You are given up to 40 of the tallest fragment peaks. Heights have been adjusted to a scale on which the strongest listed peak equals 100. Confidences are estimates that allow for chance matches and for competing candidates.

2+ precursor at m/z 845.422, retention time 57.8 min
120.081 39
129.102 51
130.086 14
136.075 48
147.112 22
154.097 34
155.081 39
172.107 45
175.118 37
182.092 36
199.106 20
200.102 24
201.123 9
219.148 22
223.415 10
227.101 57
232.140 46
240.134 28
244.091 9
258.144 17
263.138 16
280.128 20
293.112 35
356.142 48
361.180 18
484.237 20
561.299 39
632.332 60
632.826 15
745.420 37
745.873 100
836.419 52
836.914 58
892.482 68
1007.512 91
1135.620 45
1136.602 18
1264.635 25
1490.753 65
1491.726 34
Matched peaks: 175.12 y1; 232.14 y2; 361.18 y3; 561.30 y5; 632.33 y6; 745.42 y7; 892.48 y8; 1007.51 y9; 1135.62 y10; 1264.64 y11; 632.83 y11++; 1490.75 y13; 745.87 y13++; 200.10 b2; 182.09 b2-H2O; 280.13 b3-NH3; 172.11 a2; 836.42 precursor-H2O++; 836.91 precursor-NH3++; 199.11 internal-PE-CO; 201.12 internal-TV; 227.10 internal-PE; 240.13 internal-EK-H2O; 258.14 internal-EK; 356.14 internal-PEE; 484.24 internal-PEEK; 120.08 imm F
Possible sequences: {"QAPEEKDFLATVEGR": 0.99}
Mods: none
Matched intensity: 76%
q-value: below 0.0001
Protein: G-patch domain and KOW motifs-containing protein (Gpkow, Q56A08)
Order taken from the database: Q1-A2, P3-E4, T11-V12

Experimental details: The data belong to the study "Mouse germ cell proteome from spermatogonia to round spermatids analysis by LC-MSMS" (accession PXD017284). Sample origin: Mus musculus. Sample conditions: material: male germ cells; fraction: fraction 1. The proteins were cleaved with trypsin. Instrument: Q Exactive HF; fragmentation: HCD.